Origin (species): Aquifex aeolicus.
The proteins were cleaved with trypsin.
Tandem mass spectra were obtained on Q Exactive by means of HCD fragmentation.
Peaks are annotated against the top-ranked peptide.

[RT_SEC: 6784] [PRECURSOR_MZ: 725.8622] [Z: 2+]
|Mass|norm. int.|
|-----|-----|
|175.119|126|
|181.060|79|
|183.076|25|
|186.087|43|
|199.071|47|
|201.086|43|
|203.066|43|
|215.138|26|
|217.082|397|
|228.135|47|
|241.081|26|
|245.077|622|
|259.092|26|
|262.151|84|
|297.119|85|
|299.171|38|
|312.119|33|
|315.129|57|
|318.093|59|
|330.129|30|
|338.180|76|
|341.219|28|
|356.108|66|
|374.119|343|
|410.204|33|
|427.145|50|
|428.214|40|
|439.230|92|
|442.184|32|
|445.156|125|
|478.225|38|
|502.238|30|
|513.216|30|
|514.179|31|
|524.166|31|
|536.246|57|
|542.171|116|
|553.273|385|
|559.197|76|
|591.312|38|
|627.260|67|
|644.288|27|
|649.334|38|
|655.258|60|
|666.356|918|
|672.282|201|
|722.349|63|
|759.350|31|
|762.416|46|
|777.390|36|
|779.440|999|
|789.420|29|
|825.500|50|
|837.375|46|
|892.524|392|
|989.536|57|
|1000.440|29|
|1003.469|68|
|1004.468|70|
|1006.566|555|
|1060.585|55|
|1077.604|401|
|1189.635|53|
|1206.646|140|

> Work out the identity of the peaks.
y_1 +R (175.119), y_2 +Y (338.180), y_3 +T (439.230), y_4 +N (553.273), y_5 +I (666.356), y_6 +I (779.440), y_7 +L (892.524), y_8 +N (1006.566), y_9 +A (1077.604), y_10 +E (1206.646), b_2 +DE (245.077), b_3 +E (374.119), b_4 +A (445.156), b_5 +N (559.197), b_6 +L (672.282), y_4-NH3 (536.246), y_5-NH3 (649.334), y_6-NH3 (762.416), y_8-NH3 (989.536), y_9-NH3 (1060.585), b_3-H2O (356.108), b_4-H2O (427.145), b_5-NH3 (542.171), b_6-NH3 (655.258), a_2 (217.082), a_6 (644.288), internal EA-H2O (183.076), internal AN (186.087), internal EA (201.086), internal NL (228.135), internal EE-H2O (241.081), internal EE (259.092), internal EAN-H2O (297.119), internal ANL (299.171), internal EEA-H2O (312.119), internal EAN (315.129), internal EEA (330.129), internal NLI (341.219), internal EANL (428.214)

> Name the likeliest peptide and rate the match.
DEEANLIINTYR
Probability correct: 99%
Not ruled out: none close

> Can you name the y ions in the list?
y1, y2, y3, y4, y5, y6, y7, y8, y9 and y10.

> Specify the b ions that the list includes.
b2, b3, b4, b5 and b6.

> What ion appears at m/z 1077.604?
m/z 1077.604 represents y_9, namely the last 9 residues (ANLIINTYR), charge 1+.

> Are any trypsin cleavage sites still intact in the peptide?
The peptide contains none.